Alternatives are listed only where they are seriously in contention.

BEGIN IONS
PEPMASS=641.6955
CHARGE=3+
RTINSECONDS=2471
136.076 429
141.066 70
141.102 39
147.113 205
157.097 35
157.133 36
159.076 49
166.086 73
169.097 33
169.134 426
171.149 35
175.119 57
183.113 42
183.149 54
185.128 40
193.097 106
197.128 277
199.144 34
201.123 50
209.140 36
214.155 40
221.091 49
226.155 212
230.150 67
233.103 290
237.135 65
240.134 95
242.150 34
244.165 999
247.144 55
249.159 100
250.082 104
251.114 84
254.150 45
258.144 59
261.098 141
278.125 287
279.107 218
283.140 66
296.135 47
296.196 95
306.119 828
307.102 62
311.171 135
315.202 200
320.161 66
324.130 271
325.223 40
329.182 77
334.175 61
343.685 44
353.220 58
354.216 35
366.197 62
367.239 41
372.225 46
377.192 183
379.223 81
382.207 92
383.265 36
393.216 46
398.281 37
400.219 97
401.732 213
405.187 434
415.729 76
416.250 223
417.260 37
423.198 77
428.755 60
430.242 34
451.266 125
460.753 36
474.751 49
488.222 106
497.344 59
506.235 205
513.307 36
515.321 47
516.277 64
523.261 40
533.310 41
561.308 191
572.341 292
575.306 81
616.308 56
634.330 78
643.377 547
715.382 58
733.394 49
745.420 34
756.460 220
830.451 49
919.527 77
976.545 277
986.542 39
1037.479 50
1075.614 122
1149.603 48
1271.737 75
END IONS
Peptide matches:
1. EH[Carbamidomethyl]VTKPVVGYIAGVTAPK | 35%
2. [Carbamidomethyl]-EHVTKPVVGYIAGVTAPK | 35%
Too few site-determining ions to place the modification firmly.
Explained peaks, taking the likeliest candidate:
m/z 147.113: y1
m/z 244.165: y2
m/z 315.202: y3
m/z 416.250: y4
m/z 515.321: y5
m/z 572.341: y6
m/z 643.377: y7
m/z 756.460: y8
m/z 919.527: y9
m/z 976.545: y10
m/z 1075.614: y11
m/z 1271.737: y13
m/z 324.130: b2
m/z 423.198: b3
m/z 226.155: y2-H2O
m/z 249.159: y5-H2O++
m/z 306.119: b2-H2O
m/z 405.187: b3-H2O
m/z 506.235: b4-H2O
m/z 634.330: b5-H2O
m/z 366.197: b6-H2O++
m/z 830.451: b7-H2O
m/z 415.729: b7-H2O++
m/z 986.542: b9-H2O
m/z 1149.603: b10-H2O
m/z 575.306: b10-H2O++
m/z 296.135: a2
m/z 141.102: int. AP-CO
m/z 157.097: int. VG
m/z 157.133: int. IA-CO
m/z 169.097: int. AP
m/z 169.134: int. PV-CO
m/z 171.149: int. VV-CO
m/z 183.113: int. VT-H2O
m/z 185.128: int. IA
m/z 193.097: int. GY-CO
m/z 197.128: int. PV
m/z 199.144: int. VV
m/z 201.123: int. VT
m/z 221.091: int. GY
m/z 230.150: int. TK
m/z 240.134: int. GVT-H2O
m/z 242.150: int. IAG
m/z 258.144: int. GVT
m/z 296.196: int. PVV
m/z 320.161: int. VGY
m/z 325.223: int. KPV
m/z 329.182: int. AGVT
m/z 334.175: int. GYI
m/z 353.220: int. PVVG
m/z 516.277: int. PVVGY
m/z 136.076: Imm-Y

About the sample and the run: Taxon: Escherichia coli. The digesting enzyme was trypsin. Recorded with HCD fragmentation (instrument: Q Exactive).